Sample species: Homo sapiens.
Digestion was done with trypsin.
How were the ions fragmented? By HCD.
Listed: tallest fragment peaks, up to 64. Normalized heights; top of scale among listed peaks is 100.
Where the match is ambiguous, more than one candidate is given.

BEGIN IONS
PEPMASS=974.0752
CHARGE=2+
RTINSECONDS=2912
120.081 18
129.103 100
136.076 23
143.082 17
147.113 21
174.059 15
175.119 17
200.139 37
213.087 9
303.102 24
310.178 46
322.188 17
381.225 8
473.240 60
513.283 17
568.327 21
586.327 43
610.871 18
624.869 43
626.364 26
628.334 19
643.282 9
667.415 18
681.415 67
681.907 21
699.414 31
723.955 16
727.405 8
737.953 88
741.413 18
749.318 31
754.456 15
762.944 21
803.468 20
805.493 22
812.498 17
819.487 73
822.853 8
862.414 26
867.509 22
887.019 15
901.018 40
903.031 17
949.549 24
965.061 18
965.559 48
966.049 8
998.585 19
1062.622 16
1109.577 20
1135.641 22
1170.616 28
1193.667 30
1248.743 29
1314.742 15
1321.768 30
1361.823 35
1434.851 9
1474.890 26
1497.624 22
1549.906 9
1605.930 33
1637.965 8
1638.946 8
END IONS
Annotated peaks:
147.113,y1+
310.178,y2+
473.240,y3+
586.327,y4+
699.414,y5+
812.498,y6+
949.549,y7+
1062.622,y8+
1193.667,y9+
1321.768,y10+
1434.851,y11+
1605.930,y13+
803.468,y13++
867.509,y14++
903.031,y15++
143.082,b2+
513.283,b6+
626.364,b7+
754.456,b8+
998.585,b10+
1135.641,b11+
568.327,b11++
1248.743,b12+
624.869,b12++
1361.823,b13+
681.415,b13++
1474.890,b14+
737.953,b14++
1637.965,b15+
819.487,b15++
901.018,b16++
129.103,y1-H2O+
381.225,b5-H2O+
965.061,parent-H2O++
965.559,parent-NH3++
200.139,internal AK
136.076,immonium Y
Peptide call: AAAKGNLKMIHILLYYK - 99%
Calculated monoisotopic mass: 1946.1176 Da; Precursor mass error: +9.4 ppm; Share of listed intensity explained: 72%; Backbone bonds with an ion: 14 of 16; Source protein: 26S proteasome non-ATPase regulatory subunit 10 (PSMD10, O75832); Protein positions: 146-162; Species: Homo sapiens; Precursor neutral mass: 1946.136 Da; Order taken from the database: G5-N6